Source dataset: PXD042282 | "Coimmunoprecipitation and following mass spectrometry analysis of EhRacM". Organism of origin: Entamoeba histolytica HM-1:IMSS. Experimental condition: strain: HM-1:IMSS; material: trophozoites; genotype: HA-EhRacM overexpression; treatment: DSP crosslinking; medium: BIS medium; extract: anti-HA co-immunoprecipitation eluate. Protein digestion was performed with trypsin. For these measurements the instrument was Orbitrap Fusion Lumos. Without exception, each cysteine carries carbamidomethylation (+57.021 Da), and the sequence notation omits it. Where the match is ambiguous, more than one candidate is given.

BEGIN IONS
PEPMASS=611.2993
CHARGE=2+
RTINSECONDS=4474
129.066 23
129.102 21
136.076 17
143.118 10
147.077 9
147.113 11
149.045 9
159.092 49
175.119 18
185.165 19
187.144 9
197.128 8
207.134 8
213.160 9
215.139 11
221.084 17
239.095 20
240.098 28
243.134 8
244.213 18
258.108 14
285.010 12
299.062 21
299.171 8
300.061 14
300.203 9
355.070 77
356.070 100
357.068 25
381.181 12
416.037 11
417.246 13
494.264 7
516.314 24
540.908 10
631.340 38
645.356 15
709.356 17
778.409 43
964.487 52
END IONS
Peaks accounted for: 159.092 -> imm(W), 175.119 -> y(1), 240.098 -> b(2)-H2O, 258.108 -> b(2), 417.246 -> y(3), 516.314 -> y(4), 631.340 -> y(5), 778.409 -> y(6), 964.487 -> y(7)
Candidate peptides:
1. EQWFDVLER: 99%
Modified residues: none
Formula: C56H80N14O17
Calculated mass: 1220.5826 Da
Bond coverage: 6 of 8
Species: Entamoeba histolytica
Measured neutral mass: 1220.584 Da
Order not fixed by the main ion series: E1-Q2, L7-E8